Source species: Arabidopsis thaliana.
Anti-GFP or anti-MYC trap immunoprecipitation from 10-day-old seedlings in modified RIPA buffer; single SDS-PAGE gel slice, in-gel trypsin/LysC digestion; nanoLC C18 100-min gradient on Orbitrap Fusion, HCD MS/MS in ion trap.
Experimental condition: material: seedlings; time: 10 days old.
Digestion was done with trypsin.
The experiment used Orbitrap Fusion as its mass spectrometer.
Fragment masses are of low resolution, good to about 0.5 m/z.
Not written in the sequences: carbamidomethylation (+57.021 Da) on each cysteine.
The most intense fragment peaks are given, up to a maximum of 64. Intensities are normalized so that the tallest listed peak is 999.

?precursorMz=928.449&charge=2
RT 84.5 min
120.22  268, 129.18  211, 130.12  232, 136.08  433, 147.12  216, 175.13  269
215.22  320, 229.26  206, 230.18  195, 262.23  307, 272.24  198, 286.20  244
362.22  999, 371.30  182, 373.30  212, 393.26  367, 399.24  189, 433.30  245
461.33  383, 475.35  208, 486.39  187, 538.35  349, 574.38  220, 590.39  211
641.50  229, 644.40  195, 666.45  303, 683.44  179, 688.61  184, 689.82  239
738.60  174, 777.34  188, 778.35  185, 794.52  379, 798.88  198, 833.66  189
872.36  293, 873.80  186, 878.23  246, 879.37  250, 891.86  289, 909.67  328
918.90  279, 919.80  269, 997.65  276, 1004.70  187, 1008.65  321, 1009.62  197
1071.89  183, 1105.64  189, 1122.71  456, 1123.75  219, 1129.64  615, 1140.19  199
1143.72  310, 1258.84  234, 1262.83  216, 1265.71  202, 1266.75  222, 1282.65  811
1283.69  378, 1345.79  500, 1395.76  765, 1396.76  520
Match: VDFVLCNTIQQFEDK
Posterior probability: 0.99
Alternatives: none in contention
PTMs: only the fixed ones | Chemical formula: C82H126N20O27S | Matched intensity: 47% | Bonds covered: 11 of 14 | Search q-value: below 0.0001 | Precursor neutral mass: 1854.883 Da | Residues the ladder does not order: V1-D2, T8-I9, F12-E13
Ion assignments: 147.12 [y1], 262.23 [y2], 538.35 [y4], 666.45 [y5], 794.52 [y6], 1008.65 [y8], 1122.71 [y9], 1282.65 [y10], 1395.76 [y11], 215.22 [b2], 362.22 [b3], 461.33 [b4], 574.38 [b5], 129.18 [y1-H2O], 130.12 [y1-NH3], 373.30 [y3-H2O], 777.34 [y6-NH3], 1105.64 [y9-NH3], 433.30 [a4], 120.22 [imm F], 1009.62 [y8 M+1], 1123.75 [y9 M+1], 1283.69 [y10 M+1], 1396.76 [y11 M+1]